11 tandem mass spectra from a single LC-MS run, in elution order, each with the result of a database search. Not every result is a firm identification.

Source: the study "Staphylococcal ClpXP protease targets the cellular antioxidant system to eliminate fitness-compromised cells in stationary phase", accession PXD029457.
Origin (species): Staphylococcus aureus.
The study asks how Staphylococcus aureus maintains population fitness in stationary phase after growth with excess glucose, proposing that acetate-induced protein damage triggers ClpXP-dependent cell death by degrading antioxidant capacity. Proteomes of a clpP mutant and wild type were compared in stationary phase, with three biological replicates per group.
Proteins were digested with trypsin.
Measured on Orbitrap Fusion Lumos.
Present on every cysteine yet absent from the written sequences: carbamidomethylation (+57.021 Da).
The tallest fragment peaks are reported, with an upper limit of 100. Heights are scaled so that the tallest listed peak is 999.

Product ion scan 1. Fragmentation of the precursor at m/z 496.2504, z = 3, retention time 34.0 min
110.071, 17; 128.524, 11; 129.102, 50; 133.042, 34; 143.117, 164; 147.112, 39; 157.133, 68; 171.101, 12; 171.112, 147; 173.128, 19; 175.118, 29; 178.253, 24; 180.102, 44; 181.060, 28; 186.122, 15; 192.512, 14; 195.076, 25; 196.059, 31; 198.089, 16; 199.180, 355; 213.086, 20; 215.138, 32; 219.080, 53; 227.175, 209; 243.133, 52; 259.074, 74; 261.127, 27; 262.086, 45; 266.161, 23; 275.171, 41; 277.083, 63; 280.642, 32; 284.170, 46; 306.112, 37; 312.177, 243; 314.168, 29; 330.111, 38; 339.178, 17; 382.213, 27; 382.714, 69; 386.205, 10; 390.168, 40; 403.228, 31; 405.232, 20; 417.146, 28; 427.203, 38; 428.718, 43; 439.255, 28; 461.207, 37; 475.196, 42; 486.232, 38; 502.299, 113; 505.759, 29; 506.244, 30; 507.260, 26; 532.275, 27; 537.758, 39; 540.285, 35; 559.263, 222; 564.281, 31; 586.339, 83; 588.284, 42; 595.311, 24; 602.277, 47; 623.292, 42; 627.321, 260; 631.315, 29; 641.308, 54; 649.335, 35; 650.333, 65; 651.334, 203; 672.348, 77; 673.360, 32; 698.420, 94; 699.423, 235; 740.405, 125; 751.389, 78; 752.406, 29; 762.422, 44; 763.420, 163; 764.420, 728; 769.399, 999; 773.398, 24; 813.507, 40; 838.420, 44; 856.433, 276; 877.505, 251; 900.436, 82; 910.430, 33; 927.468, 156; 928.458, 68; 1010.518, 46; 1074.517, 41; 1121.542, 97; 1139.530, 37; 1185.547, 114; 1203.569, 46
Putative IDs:
  VAIEM(+15.99)ASPLGW(+31.99)HK (0.90)
Formula: C66H103N17O20S
Calculated mass: 1485.7286 Da
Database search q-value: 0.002
Protein: Transketolase (tkt, P66962)
Location: 609-621
Precursor neutral mass: 1485.729 Da
Fragment assignments:
- 147.112: y1
- 284.170: y2
- 559.263: y4
- 672.348: y5
- 769.399: y6
- 856.433: y7
- 428.718: y7^2+
- 927.468: y8
- 1074.517: y9
- 537.758: y9^2+
- 602.277: y10^2+
- 171.112: b2
- 631.315: b6
- 1203.569: b11
- 129.102: y1-H2O
- 266.161: y2-H2O
- 838.420: y7-H2O
- 910.430: y8-NH3
- 505.759: y9-CH4SO^2+
- 1185.547: b11-H2O
- 143.117: a2
- 306.112: internal-M(+15.99)AS
- 390.168: internal-IEM(+15.99)
- 461.207: internal-AIEM(+15.99)
- 486.232: internal-PLGW(+31.99)
- 623.292: internal-PLGW(+31.99)H
- 110.071: imm(H)

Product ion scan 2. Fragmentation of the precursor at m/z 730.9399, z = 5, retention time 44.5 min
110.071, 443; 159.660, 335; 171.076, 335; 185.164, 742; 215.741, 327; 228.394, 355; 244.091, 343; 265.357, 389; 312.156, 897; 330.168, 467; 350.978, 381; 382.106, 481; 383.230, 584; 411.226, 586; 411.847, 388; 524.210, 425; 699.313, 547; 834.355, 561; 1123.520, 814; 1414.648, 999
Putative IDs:
  ESLVIN(+0.98)GDHVTTDAGTGCVHTAPGHGEDDYIVGQK (0.60)
Precursor neutral mass: 3649.663 Da
Fragment assignments:
- 1123.520: y10
- 1414.648: y13
- 330.168: b3
- 699.313: y13-NH3^2+
- 312.156: b3-H2O
- 411.226: b4-H2O
- 244.091: internal-DAG
- 110.071: imm(H)

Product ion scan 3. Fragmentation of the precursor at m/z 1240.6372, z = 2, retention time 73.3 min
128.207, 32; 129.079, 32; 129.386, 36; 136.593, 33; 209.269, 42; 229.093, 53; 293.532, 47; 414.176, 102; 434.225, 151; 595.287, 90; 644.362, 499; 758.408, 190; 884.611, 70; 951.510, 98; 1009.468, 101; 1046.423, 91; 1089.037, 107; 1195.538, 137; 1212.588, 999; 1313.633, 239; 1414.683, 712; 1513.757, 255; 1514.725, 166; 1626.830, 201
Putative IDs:
  VVNNGQLEIVTTPNQDNPLTEGK (0.65)
  VVNNGQLEIVTTPNQDNPITEGK (0.25)
The sequence fits with Ile and with Leu.
Precursor neutral mass: 2479.260 Da
Fragment assignments, taking the likeliest candidate:
- 434.225: y4
- 644.362: y6
- 758.408: y7
- 1212.588: y11
- 1313.633: y12
- 1414.683: y13
- 1513.757: y14
- 1626.830: y15
- 595.287: b6-NH3
- 229.093: internal-NN
- 414.176: internal-NNGQ

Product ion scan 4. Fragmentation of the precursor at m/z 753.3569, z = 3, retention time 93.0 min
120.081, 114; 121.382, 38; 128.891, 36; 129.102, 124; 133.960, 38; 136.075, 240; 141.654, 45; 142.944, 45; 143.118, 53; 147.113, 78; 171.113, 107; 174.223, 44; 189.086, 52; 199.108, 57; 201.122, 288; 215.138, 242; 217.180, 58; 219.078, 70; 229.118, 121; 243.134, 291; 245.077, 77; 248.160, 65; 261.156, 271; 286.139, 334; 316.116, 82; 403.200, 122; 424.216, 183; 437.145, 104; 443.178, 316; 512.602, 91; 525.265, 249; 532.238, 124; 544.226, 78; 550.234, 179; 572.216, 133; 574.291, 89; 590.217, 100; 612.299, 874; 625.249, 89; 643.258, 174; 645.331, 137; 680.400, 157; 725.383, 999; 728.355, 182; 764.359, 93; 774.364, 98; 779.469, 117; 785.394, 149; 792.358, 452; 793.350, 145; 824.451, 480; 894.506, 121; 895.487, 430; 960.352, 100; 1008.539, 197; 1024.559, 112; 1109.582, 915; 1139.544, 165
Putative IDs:
  LELW(+31.99)AM(+15.99)PTEDEAVISTYNK (0.85)
Formula: C99H152N22O36S
Calculated mass: 2257.0460 Da
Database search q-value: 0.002
Protein: Protein/nucleic acid deglycase HchA (hchA, P64312)
Location: 108-126
Precursor neutral mass: 2257.049 Da
Fragment assignments:
- 147.113: y1
- 261.156: y2
- 424.216: y3
- 525.265: y4
- 612.299: y5
- 725.383: y6
- 824.451: y7
- 895.487: y8
- 1139.544: y10
- 243.134: b2
- 574.291: b4
- 645.331: b5
- 792.358: b6
- 129.102: y1-H2O
- 215.138: a2
- 143.118: internal-AV-CO
- 171.113: internal-AV
- 189.086: internal-ST
- 199.108: internal-PT
- 201.122: internal-IS
- 245.077: internal-ED
- 316.116: internal-DEA
- 403.200: internal-LW(+31.99)A
- 443.178: internal-PTED
- 532.238: internal-ELW(+31.99)A
- 550.234: internal-LW(+31.99)AM(+15.99)
- 572.216: internal-PTEDE
- 643.258: internal-PTEDEA
- 136.075: imm(Y)

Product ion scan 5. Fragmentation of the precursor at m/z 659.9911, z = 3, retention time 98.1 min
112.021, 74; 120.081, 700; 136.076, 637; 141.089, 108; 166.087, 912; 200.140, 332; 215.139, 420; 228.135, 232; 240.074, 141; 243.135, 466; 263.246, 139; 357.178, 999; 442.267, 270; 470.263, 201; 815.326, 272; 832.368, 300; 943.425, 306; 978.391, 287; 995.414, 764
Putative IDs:
  LENIEVTALYTDHQNAF (0.90)
Formula: C88H132N22O30
Calculated mass: 1976.9480 Da
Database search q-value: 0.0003
Protein: Phosphoribosylglycinamide formyltransferase (purN, P65897)
Location: 27-43
Precursor neutral mass: 1976.951 Da
Fragment assignments:
- 166.087: y1
- 832.368: y7
- 243.135: b2
- 357.178: b3
- 470.263: b4
- 978.391: y8-NH3
- 215.139: a2
- 442.267: a4
- 200.140: internal-NI-CO
- 228.135: internal-NI
- 120.081: imm(F)
- 136.076: imm(Y)

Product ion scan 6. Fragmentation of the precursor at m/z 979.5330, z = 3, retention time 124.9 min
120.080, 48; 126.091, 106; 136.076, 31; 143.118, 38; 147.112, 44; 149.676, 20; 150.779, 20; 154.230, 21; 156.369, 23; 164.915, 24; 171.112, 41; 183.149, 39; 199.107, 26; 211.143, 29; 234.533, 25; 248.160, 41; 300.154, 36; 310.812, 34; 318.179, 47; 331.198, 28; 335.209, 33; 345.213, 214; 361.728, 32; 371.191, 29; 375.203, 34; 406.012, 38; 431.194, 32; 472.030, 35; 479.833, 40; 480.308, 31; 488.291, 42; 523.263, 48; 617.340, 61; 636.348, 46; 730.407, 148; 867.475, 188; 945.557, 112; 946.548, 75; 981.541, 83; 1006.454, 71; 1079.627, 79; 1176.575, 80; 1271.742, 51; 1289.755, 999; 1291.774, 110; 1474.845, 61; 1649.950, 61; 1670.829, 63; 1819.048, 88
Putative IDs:
  LGFK(+42.01)EMEEIGLSTGLPLVLHGGTGIPTK (0.40)
Precursor neutral mass: 2935.577 Da
Fragment assignments:
- 147.112: y1
- 248.160: y2
- 345.213: y3
- 730.407: y8
- 867.475: y9
- 1079.627: y11
- 1289.755: y13
- 171.112: b2
- 318.179: b3
- 488.291: b4
- 617.340: b5
- 1006.454: b8
- 1176.575: b10
- 1271.742: y13-H2O
- 143.118: a2
- 183.149: internal-LP-CO
- 199.107: internal-PT
- 211.143: internal-LP
- 300.154: internal-K(+42.01)E
- 375.203: internal-GFK(+42.01)
- 431.194: internal-K(+42.01)EM
- 120.080: imm(F)
- 126.091: imm(K(ac)-NH3)

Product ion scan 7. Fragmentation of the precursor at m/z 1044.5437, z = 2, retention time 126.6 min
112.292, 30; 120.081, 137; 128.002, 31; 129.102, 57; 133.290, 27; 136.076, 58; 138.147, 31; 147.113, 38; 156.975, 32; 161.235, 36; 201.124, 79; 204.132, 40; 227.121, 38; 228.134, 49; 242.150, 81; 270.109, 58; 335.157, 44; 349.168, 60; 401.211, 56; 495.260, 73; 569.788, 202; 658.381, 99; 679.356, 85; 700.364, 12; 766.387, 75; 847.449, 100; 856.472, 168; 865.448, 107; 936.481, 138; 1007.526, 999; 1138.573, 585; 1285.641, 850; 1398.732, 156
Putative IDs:
  SALQHAASVAAMFLTTEAVVA (0.90)
Formula: C92H150N24O29S
Calculated mass: 2087.0721 Da
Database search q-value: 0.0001
Precursor neutral mass: 2087.073 Da
Fragment assignments:
- 679.356: b7
- 766.387: b8
- 865.448: b9
- 936.481: b10
- 1007.526: b11
- 1138.573: b12
- 569.788: b12^2+
- 1285.641: b13
- 1398.732: b14
- 847.449: b9-H2O
- 495.260: b11-H2O^2+
- 242.150: internal-LQ
- 120.081: imm(F)

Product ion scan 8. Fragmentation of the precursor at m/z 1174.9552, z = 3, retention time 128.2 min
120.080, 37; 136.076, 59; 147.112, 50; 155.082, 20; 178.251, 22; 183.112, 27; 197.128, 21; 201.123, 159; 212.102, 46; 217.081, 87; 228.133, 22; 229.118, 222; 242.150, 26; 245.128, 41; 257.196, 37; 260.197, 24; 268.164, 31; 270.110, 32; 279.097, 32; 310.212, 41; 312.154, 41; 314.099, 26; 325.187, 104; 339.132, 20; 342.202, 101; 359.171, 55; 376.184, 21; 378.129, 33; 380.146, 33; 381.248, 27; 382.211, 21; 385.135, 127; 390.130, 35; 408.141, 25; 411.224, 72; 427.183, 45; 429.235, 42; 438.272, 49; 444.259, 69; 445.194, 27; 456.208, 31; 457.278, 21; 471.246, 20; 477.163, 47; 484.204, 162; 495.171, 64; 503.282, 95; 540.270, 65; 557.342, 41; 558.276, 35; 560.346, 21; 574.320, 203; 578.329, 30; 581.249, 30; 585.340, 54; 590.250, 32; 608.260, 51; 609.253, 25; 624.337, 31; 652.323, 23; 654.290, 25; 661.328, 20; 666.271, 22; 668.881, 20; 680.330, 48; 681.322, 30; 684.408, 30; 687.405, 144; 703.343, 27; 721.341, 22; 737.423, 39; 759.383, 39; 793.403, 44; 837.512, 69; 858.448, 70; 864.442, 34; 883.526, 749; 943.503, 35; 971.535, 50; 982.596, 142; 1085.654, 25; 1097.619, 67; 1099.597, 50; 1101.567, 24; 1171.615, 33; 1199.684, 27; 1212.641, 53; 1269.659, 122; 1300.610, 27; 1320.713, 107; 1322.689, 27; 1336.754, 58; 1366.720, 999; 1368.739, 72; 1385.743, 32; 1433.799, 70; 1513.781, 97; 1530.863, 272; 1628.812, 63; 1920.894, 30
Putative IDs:
  FPNLLVN(+0.98)GSTGISAGYATDIPPHNLAEVIQATLK (0.90)
Formula: C159H252N40O50
Calculated mass: 3521.8406 Da
Precursor neutral mass: 3521.844 Da
Fragment assignments:
- 147.112: y1
- 260.197: y2
- 560.346: y5
- 1085.654: y10
- 1199.684: y11
- 1336.754: y12
- 668.881: y12^2+
- 1433.799: y13
- 1530.863: y14
- 245.128: b2
- 359.171: b3
- 585.340: b5
- 684.408: b6
- 1101.567: b11
- 883.526: y8-H2O
- 557.342: a5
- 325.187: internal-PNL
- 342.202: internal-EVI
- 438.272: internal-PNLL
- 120.080: imm(F)
- 136.076: imm(Y)

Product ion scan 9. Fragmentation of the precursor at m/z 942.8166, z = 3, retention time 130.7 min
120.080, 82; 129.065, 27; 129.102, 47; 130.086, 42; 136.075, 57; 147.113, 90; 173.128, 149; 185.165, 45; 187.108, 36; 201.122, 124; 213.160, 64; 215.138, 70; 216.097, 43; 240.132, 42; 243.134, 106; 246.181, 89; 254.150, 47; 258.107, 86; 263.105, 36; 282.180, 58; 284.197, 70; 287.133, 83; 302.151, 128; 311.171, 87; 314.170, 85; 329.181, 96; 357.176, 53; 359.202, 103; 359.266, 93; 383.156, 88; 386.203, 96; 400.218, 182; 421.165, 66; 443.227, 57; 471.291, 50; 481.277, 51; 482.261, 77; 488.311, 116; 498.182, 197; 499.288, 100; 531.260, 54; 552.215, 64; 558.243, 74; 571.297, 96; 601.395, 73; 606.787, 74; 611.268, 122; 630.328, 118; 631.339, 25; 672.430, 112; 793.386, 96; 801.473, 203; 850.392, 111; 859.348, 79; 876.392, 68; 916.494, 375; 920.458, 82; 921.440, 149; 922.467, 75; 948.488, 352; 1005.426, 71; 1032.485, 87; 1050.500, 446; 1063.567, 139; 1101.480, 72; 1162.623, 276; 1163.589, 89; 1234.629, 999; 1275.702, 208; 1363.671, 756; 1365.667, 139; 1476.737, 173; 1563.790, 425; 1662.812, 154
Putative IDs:
  LSQAVMYGAEIVSIEGNFDEALEIVK via the M+1 peak (0.99)
Formula: C126H201N29O42S
Calculated mass: 2824.4205 Da
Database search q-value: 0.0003
Precursor neutral mass: 2825.428 Da (M+1 peak)
Fragment assignments:
- 147.113: y1
- 246.181: y2
- 359.266: y3
- 488.311: y4
- 601.395: y5
- 672.430: y6
- 801.473: y7
- 916.494: y8
- 1063.567: y9
- 1234.629: y11
- 1363.671: y12
- 1476.737: y13
- 1563.790: y14
- 201.122: b2
- 329.181: b3
- 400.218: b4
- 499.288: b5
- 630.328: b6
- 793.386: b7
- 921.440: b9
- 1050.500: b10
- 1163.589: b11
- 129.102: y1-H2O
- 130.086: y1-NH3
- 311.171: b3-H2O
- 481.277: b5-H2O
- 482.261: b5-NH3
- 1032.485: b10-H2O
- 173.128: a2
- 471.291: a5
- 129.065: internal-GA
- 185.165: internal-IV-CO
- 187.108: internal-VS
- 213.160: internal-IV
- 215.138: internal-EI-CO
- 216.097: internal-SQ
- 243.134: internal-EI
- 258.107: internal-GAE
- 263.105: internal-FD
- 287.133: internal-SQA
- 302.151: internal-AVM
- 314.170: internal-AEI
- 386.203: internal-SQAV
- 120.080: imm(F)
- 136.075: imm(Y)

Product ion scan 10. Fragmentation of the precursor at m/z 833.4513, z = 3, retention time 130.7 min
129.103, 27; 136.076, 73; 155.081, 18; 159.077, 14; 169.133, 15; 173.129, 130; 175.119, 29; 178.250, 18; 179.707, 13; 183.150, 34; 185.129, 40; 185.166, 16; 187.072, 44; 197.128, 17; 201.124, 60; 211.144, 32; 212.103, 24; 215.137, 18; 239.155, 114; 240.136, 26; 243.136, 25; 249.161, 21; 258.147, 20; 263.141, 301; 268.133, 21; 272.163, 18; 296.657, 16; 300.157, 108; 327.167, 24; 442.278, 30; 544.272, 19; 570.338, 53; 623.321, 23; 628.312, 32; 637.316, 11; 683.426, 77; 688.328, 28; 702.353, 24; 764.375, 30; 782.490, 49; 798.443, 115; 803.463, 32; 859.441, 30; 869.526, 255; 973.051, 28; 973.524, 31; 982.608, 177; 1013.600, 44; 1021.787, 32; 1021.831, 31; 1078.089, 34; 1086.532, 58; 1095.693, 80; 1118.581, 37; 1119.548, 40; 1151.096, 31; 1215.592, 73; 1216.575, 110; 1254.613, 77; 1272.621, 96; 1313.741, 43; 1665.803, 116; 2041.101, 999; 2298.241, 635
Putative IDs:
  TVGSLPSHDGLVSMLLSVLQAPVR with a sodium ion in place of a proton (+21.982 Da) (unlocalised) (0.90)
Protein: Large ribosomal subunit protein uL10 (rplJ, P66048)
Location: 125-148
Precursor neutral mass: 2497.332 Da
Fragment assignments:
- 175.119: y1
- 442.278: y4
- 570.338: y5
- 683.426: y6
- 782.490: y7
- 869.526: y8
- 982.608: y9
- 1095.693: y10
- 2041.101: y19
- 2298.241: y22
- 201.124: b2
- 258.147: b3
- 1086.532: b11
- 1272.621: b13
- 240.136: b3-H2O
- 327.167: b4-H2O
- 1254.613: b13-H2O
- 173.129: a2
- 169.133: internal-PV-CO
- 183.150: internal-LP-CO
- 197.128: internal-PV
- 211.144: internal-LP

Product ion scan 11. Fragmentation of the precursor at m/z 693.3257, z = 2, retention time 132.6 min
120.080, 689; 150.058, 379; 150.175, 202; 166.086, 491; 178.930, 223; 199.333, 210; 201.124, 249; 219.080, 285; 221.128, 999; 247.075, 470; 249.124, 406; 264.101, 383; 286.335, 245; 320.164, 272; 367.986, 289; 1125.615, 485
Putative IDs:
  TFASDWLTSLNM (0.85)
Formula: C62H92N14O20S
Calculated mass: 1384.6333 Da
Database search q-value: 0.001
Protein: Glycine--tRNA ligase (glyQS, P67034)
Location: 244-255
Precursor neutral mass: 1384.637 Da
Fragment assignments:
- 150.058: y1
- 264.101: y2
- 249.124: b2
- 320.164: b3
- 247.075: y2-NH3
- 221.128: a2
- 201.124: internal-SL
- 120.080: imm(F)